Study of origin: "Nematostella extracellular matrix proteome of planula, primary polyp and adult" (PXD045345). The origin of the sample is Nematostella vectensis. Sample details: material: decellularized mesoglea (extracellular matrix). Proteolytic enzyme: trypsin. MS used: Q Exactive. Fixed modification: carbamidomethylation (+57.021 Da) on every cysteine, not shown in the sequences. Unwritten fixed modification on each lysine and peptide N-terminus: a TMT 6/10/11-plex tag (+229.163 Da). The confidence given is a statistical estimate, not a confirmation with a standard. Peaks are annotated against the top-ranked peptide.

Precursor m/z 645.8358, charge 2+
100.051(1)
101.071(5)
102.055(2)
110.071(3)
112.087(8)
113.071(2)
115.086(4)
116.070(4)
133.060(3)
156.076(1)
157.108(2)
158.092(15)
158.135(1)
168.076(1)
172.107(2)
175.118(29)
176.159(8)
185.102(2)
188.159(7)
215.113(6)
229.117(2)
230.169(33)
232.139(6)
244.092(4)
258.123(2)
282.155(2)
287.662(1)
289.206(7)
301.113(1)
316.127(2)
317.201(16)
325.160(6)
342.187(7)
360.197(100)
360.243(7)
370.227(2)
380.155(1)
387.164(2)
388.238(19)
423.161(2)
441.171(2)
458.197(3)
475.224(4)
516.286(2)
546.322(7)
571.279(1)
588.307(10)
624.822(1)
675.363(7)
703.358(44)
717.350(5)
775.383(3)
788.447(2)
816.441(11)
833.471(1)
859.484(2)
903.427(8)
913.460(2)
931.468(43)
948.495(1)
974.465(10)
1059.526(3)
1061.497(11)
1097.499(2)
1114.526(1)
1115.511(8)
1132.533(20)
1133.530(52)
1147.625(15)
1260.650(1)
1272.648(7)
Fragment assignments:
| m/z | ion |
|---|---|
| 360.197 | y3 |
| 703.358 | b4 |
| 931.468 | b6 |
| 230.169 | tag ion |
| 175.118 | y1 |
| 388.238 | b2 |
| 317.201 | b1 |
| 158.092 | y1-NH3 |
| 816.441 | b5 |
| 588.307 | y5 |
| 974.465 | y8 |
| 112.087 | immonium R-NH3 |
| 903.427 | y7 |
| 289.206 | a1 |
| 360.243 | a2 |
| 342.187 | y3-H2O |
| 546.322 | a3 |
| 675.363 | a4 |
| 232.139 | y2 |
| 215.113 | y2-NH3 |
| 101.071 | immonium Q |
| 717.350 | y6 |
| 475.224 | y4 |
| 244.092 | int DQ |
| 458.197 | y4-NH3 |
| 1059.526 | b7 |
| 788.447 | a5 |
| 387.164 | int AWE |
| 102.055 | immonium E |
| 258.123 | int AW |
| 229.117 | int ID |
| 316.127 | int WE |
| 913.460 | b6-H2O |
| 157.108 | y1-H2O |
| 370.227 | b2-H2O |
| 301.113 | int DQG |
| 571.279 | y5-NH3 |
Interpretation: SAWEIDQGR
Confidence in the match: 99%
PTMs: only the fixed ones; Molecular formula: C53[13C]4H88N15[15N]O18; Intensity explained: 71%; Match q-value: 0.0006; Precursor neutral mass: 1289.657 Da; Order taken from the database: none